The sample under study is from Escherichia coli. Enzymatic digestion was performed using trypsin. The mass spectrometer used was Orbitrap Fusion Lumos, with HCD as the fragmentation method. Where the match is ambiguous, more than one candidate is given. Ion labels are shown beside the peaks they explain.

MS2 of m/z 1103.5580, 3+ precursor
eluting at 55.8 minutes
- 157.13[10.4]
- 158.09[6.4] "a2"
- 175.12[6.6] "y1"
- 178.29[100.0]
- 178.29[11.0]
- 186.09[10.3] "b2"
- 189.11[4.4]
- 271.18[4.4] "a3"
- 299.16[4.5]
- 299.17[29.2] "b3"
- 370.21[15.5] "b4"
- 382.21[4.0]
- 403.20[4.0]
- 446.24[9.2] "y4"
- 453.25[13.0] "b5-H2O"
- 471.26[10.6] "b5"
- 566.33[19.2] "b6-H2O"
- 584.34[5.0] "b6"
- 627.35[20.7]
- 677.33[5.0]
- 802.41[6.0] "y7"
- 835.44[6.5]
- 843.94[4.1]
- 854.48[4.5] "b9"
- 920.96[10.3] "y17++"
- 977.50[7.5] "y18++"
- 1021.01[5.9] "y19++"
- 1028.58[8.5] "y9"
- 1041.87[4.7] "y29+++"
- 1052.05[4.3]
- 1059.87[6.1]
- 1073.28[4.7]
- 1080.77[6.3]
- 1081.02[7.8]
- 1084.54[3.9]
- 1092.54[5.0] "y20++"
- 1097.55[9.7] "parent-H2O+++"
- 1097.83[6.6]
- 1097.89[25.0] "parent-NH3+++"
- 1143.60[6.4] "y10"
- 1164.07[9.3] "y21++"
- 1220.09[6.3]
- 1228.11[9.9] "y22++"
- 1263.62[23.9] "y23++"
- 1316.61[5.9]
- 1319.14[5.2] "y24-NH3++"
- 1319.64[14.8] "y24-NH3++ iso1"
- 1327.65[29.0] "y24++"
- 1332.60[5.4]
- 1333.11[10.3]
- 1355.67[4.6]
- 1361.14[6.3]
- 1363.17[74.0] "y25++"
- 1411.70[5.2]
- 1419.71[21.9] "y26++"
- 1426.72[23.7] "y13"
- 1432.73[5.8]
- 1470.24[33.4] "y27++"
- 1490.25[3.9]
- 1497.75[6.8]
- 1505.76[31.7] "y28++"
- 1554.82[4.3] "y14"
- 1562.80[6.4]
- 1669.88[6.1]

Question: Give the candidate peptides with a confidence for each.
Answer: NALATIAQAQE[+14.0157]E[+14.0157]SLGDNKPADDLLNLEGVDR - 0.90